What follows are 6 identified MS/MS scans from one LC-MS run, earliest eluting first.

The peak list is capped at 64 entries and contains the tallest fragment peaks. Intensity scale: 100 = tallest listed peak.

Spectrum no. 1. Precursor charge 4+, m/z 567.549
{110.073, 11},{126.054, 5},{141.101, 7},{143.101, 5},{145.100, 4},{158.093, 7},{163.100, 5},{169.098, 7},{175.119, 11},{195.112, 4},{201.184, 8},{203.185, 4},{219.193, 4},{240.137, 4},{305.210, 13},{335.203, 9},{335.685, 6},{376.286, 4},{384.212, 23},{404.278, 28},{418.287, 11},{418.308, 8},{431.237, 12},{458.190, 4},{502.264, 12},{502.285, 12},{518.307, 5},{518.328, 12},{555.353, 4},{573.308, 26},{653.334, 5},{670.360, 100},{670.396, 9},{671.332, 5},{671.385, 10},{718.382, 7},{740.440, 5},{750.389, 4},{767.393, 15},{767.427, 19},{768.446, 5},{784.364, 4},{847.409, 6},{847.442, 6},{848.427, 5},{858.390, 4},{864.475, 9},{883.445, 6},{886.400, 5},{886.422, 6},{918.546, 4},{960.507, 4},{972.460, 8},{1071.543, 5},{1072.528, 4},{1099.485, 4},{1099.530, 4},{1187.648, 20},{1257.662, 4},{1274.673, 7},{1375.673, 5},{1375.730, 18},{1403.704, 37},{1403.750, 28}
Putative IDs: {"[iTRAQ8plex]-VNPFRPGDSEPPPAAGAQR": 0.99}
Explained intensity: 63%
Bond coverage: 12 of 18
Measured neutral mass: 2266.167 Da
Interpreted peaks: 175.12 [y1], 431.24 [y4], 502.26 [y5], 573.31 [y6], 670.36 [y7], 335.69 [y7^2], 767.43 [y8], 384.21 [y8^2], 864.48 [y9], 404.28 [b1], 518.33 [b2], 918.55 [b5], 1187.65 [b8], 1274.67 [b9], 1403.70 [b10], 883.45 [b14^2], 158.09 [y1-NH3], 653.33 [y7-NH3], 750.39 [y8-NH3], 847.44 [y9-NH3], 1257.66 [b9-NH3], 376.29 [a1], 1375.73 [a10], 141.10 [internal PA-CO], 169.10 [internal PA], 195.11 [internal PP], 240.14 [internal PAA], 305.21 [intact tag]

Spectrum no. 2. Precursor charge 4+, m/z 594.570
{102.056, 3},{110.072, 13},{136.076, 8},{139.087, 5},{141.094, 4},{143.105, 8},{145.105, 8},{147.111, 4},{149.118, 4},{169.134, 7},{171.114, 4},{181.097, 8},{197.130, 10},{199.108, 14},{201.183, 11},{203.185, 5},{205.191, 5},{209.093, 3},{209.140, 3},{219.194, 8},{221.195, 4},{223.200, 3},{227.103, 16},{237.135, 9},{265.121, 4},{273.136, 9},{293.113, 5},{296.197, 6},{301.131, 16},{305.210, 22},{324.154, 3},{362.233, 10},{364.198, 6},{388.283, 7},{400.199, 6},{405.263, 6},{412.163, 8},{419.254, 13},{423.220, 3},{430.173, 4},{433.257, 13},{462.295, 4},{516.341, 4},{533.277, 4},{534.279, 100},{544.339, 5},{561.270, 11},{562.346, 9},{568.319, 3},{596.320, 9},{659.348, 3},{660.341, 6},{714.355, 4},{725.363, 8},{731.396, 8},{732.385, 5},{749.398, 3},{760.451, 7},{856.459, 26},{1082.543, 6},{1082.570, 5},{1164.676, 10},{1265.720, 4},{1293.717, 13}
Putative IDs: {"[iTRAQ8plex]-GGDPTK[iTRAQ8plex]EPEPVVHYEI": 0.99}
Explained intensity: 56%
Bond coverage: 9 of 15
Measured neutral mass: 2374.251 Da
Interpreted peaks: 561.27 [y4], 660.34 [y5], 856.46 [y7], 1082.54 [y9], 362.23 [b1], 419.25 [b2], 534.28 [b3], 732.39 [b5], 1164.68 [b6], 1293.72 [b7], 1265.72 [a7], 296.20 [internal PVV], 324.15 [internal PEP], 400.20 [internal VHY], 412.16 [internal HYE-H2O], 423.22 [internal PEPV], 430.17 [internal HYE], 433.26 [internal PVVH], 596.32 [internal PVVHY], 659.35 [internal PEPVVH], 725.36 [internal PVVHYE], 760.45 [internal PTK[iTRAQ8plex]E], 102.06 [imm(E)], 110.07 [imm(H)], 136.08 [imm(Y)], 305.21 [intact tag]

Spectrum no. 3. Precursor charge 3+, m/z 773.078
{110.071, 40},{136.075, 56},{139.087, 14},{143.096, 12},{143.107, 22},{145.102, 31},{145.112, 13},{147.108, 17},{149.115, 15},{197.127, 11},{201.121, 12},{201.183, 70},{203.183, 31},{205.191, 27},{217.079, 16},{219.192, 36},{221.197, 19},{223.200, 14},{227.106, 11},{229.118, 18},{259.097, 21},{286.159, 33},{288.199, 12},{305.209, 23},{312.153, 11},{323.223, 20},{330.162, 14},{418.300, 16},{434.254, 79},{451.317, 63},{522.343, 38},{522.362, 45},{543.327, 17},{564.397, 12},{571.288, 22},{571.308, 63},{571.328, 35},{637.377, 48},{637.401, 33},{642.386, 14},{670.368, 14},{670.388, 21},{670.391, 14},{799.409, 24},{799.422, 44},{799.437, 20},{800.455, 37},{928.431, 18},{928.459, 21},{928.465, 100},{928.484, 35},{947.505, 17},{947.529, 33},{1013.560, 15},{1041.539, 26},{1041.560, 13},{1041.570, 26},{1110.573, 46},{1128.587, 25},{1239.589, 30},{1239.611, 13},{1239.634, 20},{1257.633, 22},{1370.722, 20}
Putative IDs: {"[iTRAQ8plex]-EHVEEISELFYDAK[iTRAQ8plex]": 0.99}
Explained intensity: 49%
Bond coverage: 13 of 13
Measured neutral mass: 2316.212 Da
Interpreted peaks: 451.32 [y1], 522.36 [y2], 637.38 [y3], 800.46 [y4], 947.51 [y5], 434.25 [b1], 571.31 [b2], 286.16 [b2^2], 670.39 [b3], 799.42 [b4], 928.47 [b5], 1041.56 [b6], 1128.59 [b7], 1257.63 [b8], 1370.72 [b9], 1110.57 [b7-H2O], 1239.61 [b8-H2O], 543.33 [a2], 642.39 [a3], 1013.56 [a6], 201.12 [internal IS], 229.12 [internal VE], 110.07 [imm(H)], 136.08 [imm(Y)]

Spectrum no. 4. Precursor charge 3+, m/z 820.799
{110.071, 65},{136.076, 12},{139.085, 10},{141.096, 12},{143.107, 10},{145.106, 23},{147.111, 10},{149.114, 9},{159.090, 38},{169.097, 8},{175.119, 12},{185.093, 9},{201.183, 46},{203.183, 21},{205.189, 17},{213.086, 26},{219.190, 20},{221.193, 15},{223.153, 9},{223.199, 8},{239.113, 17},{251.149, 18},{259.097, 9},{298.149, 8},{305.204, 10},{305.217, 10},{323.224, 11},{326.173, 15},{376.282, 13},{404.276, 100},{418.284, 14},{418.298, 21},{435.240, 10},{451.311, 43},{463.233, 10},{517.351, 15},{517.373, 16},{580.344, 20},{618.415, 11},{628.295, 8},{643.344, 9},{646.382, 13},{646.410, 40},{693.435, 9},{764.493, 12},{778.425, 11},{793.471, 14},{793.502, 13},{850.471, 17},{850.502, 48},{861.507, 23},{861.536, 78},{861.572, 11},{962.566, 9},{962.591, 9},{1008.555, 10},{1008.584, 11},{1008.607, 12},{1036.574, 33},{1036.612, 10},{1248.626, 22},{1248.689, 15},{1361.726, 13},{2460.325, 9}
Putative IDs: {"[iTRAQ8plex]-VLEFGWPDLHTPALEK[iTRAQ8plex]": 0.99}
Explained intensity: 55%
Bond coverage: 12 of 15
Measured neutral mass: 2459.375 Da
Interpreted peaks: 451.31 [y1], 693.44 [y3], 764.49 [y4], 861.54 [y5], 962.59 [y6], 404.28 [b1], 517.37 [b2], 646.41 [b3], 793.47 [b4], 850.50 [b5], 1036.57 [b6], 1361.73 [b9], 376.28 [a1], 618.42 [a3], 1008.58 [a6], 169.10 [internal PA], 185.09 [internal PD-CO], 213.09 [internal PD], 223.15 [internal LH-CO], 239.11 [internal HT], 251.15 [internal LH], 326.17 [internal PDL], 463.23 [internal PDLH], 110.07 [imm(H)], 159.09 [imm(W)]

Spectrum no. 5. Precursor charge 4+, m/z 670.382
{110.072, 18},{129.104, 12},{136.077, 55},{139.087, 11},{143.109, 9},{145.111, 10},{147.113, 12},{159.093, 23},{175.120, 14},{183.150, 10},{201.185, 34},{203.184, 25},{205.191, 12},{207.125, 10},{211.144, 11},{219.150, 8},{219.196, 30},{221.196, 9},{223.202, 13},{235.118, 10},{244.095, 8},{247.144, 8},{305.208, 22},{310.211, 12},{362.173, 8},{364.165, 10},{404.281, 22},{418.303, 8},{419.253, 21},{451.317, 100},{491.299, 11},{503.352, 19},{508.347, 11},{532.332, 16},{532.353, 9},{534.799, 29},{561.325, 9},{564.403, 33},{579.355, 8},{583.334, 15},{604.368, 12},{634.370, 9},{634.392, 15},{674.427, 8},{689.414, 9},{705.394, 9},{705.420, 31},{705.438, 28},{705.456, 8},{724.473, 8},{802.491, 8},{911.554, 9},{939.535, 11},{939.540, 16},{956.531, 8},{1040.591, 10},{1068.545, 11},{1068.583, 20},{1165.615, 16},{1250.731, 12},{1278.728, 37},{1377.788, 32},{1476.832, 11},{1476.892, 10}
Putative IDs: {"[iTRAQ8plex]-VVMAPHEPLVVFVDNYIK[iTRAQ8plex]": 0.99}
Explained intensity: 54%
Bond coverage: 14 of 17
Measured neutral mass: 2677.499 Da
Interpreted peaks: 451.32 [y1], 564.40 [y2], 956.53 [y5], 404.28 [b1], 503.35 [b2], 634.39 [b3], 705.42 [b4], 802.49 [b5], 939.54 [b6], 1068.58 [b7], 534.80 [b7^2], 1165.62 [b8], 1278.73 [b9], 1377.79 [b10], 1476.83 [b11], 1040.59 [a7], 1250.73 [a9], 183.15 [internal PL-CO], 207.13 [internal PH-CO], 211.14 [internal PL], 219.15 [internal VF-CO], 235.12 [internal PH], 247.14 [internal VF], 310.21 [internal PLV], 362.17 [internal FVD], 110.07 [imm(H)], 136.08 [imm(Y)]

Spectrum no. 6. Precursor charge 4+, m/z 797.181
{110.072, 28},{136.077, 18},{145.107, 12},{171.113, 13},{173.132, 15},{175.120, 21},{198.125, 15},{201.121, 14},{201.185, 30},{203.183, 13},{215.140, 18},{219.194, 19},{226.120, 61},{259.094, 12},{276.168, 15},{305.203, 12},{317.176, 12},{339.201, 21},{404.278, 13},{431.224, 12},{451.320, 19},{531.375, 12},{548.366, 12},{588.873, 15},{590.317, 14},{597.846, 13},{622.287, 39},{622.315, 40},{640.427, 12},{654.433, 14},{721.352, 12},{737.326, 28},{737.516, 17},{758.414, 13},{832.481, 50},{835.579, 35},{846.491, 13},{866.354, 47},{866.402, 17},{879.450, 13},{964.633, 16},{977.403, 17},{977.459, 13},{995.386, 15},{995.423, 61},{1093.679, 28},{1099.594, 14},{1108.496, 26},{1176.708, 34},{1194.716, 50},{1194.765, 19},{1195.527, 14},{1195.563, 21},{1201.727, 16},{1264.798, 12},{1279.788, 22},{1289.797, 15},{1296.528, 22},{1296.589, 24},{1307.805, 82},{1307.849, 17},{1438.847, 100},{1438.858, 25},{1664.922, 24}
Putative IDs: {"[iTRAQ8plex]-K[iTRAQ8plex]VQETLMPQILTSLEEDSQMTR": 0.99}
Explained intensity: 50%
Bond coverage: 16 of 21
Measured neutral mass: 3184.695 Da
Interpreted peaks: 175.12 [y1], 276.17 [y2], 622.29 [y5], 737.33 [y6], 866.35 [y7], 995.42 [y8], 1108.50 [y9], 1195.53 [y10], 1296.59 [y11], 737.52 [b1], 964.63 [b3], 1093.68 [b4], 1194.72 [b5], 1307.81 [b6], 1438.86 [b7], 832.48 [b9^2], 977.40 [y8-H2O], 1176.71 [b5-H2O], 588.87 [b5-H2O^2], 1289.80 [b6-H2O], 198.13 [internal PQ-CO], 215.14 [internal TL], 226.12 [internal PQ], 259.09 [internal EE], 339.20 [internal PQI]

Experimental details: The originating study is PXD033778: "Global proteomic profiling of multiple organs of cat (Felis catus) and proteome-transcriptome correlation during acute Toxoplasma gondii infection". Species: Felis catus. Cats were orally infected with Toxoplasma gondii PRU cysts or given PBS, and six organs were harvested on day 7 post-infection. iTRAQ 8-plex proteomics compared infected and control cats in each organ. enzyme=trypsin. Spectra were acquired on TripleTOF 5600.